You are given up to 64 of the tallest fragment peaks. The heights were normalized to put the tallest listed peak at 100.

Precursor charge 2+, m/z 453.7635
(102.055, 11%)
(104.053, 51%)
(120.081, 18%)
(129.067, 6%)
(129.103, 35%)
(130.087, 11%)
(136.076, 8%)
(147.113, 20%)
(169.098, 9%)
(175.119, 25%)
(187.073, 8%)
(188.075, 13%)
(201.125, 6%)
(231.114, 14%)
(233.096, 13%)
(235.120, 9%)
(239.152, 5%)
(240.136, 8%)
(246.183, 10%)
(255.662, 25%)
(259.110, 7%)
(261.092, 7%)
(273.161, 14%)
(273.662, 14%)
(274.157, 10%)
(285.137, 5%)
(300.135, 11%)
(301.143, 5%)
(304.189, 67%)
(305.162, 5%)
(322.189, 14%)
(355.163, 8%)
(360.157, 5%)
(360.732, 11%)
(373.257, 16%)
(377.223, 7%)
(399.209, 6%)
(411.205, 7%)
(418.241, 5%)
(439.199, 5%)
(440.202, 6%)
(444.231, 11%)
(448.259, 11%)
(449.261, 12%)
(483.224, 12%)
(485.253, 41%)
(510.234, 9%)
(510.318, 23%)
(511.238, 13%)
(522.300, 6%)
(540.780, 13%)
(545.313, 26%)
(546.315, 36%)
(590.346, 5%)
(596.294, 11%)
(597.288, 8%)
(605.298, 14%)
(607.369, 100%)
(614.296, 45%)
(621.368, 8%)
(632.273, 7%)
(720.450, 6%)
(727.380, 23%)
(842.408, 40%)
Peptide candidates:
  ADLPHVVR (prob. 0.99)
PTMs: none
Error: +4.6 ppm
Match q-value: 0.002
Protein's organism: Nitratidesulfovibrio vulgaris
Residues the ladder does not order: none
Fragment ions: y1 at 175.119, b2 at 187.073, y4^2+ at 255.662, y5^2+ at 304.189, y6^2+ at 360.732, y3 at 373.257, y7^2+ at 418.241, y4 at 510.318, y5-NH3 at 590.346, y5 at 607.369, y6 at 720.450

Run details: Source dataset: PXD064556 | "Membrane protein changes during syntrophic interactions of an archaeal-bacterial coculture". Organisms in this study: Nitratidesulfovibrio vulgaris str. Hildenborough and Methanococcus maripaludis S2. The sample: material: whole cells; medium: CCMA medium, anaerobic, 37 °C; time: stationary phase. Proteolysis: trypsin. Instrument: Orbitrap Exploris 480 (fragmentation by HCD).